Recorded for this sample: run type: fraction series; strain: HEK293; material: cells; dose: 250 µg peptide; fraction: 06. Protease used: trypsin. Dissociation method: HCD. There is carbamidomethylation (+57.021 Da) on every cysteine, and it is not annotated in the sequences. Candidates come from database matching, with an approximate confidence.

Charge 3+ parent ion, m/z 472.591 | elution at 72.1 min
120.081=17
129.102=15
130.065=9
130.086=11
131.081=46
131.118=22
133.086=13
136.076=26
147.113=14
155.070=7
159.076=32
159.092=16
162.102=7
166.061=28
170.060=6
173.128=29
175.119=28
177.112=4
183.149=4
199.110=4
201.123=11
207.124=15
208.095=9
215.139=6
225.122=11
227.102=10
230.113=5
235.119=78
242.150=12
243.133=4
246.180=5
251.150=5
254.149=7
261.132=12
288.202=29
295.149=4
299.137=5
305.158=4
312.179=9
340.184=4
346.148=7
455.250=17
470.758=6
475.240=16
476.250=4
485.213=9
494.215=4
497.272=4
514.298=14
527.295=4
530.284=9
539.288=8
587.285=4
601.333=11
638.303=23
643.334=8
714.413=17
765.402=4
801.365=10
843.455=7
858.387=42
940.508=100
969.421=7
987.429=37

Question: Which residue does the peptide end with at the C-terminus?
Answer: Arginine, written R.

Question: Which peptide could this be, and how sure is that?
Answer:
1) LQPHPQ(deam)LSPEIR, 0.99

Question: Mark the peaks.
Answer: 175.119: y1, 288.202: y2, 514.298: y4, 601.333: y5, 714.413: y6, 843.455: y7, 940.508: y8, 470.758: y8²⁺, 539.288: y9²⁺, 242.150: b2, 497.272: y4-NH3, 530.284: y9-H2O²⁺, 643.334: y11-NH3²⁺, 225.122: b2-NH3, 340.184: internal-PQ(deam)L

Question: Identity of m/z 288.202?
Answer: m/z 288.202 is assigned as y2, that is, the last 2 residues (IR), charge 1+.

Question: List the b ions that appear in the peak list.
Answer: b2.